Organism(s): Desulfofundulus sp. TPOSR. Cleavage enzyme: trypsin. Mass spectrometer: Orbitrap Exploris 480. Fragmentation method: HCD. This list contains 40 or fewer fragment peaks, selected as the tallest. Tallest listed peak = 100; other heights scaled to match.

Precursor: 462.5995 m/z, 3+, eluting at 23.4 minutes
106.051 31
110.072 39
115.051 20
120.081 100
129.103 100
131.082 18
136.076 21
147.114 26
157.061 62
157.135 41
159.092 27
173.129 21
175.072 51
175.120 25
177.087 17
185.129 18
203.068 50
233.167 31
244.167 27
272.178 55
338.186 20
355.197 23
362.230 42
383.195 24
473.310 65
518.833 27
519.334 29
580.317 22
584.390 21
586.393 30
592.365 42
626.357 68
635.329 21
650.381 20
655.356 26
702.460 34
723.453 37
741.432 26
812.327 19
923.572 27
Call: SDFITVHLPKTK [0.99]
Elemental formula: C64H104N16O18
Error: +3.8 ppm
Bond coverage: 7 of 11
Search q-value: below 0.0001
Measured neutral mass: 1384.777 Da
Peak labels:
ion	m/z
imm H	110.072
imm F	120.081
y1-H2O+	129.103
y1+	147.114
a2+	175.072
b2+	203.068
TVH internal	338.186
y6++	362.230
y4+	473.310
y9++	518.833
y9++ 13C	519.334
y5+	586.393
y10++	592.365
y6+	723.453
y8+	923.572